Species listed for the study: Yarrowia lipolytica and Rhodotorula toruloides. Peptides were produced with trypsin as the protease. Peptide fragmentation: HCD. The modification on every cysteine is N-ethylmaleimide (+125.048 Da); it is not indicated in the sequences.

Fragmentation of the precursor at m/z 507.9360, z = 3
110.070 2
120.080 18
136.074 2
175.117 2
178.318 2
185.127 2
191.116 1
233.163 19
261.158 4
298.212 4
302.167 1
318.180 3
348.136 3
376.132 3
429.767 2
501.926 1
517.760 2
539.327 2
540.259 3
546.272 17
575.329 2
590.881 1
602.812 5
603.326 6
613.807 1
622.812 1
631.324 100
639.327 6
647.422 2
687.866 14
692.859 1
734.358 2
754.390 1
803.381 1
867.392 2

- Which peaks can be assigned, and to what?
  y1 +R 175.117, y5 734.358, y8²⁺ +SGR 517.760, y9²⁺ +G 546.272, y10²⁺ +L 602.812, y11²⁺ +G 631.324, y12²⁺ +L 687.866, b2 +FL 261.158, b3 +G 318.180, y11-NH3²⁺ 622.812, a2 233.163, precursor-H2O³⁺ 501.926, Imm-F 120.080

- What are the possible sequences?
  FLGLGSGRPEWFR (secure, 99%)

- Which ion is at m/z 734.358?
  The peak at m/z 734.358 is the ion y5, which here means the last 5 residues (PEWFR), charge 1+.

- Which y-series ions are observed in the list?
  y1, y5, y8, y9, y10, y11 and y12.

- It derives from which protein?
  BY PROTMAP: gi|472587266|gb|EMS24765.1| Rho guanyl-nucleotide exchange factor [Rhodosporidium toruloides NP11] gi|647401193|emb|CDR47273.1| RHTO0S14e01354g1_1 [Rhodosporidium toruloides] (FGENESH: predicted gene_2.555, A0A0K3CAF9, Rhodotorula toruloides), residues 1174 to 1186 (shared; other genes: 2).

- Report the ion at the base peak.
  The annotation at m/z 631.324 is y11²⁺, which stands for the last 11 residues (GLGSGRPEWFR), charge 2+.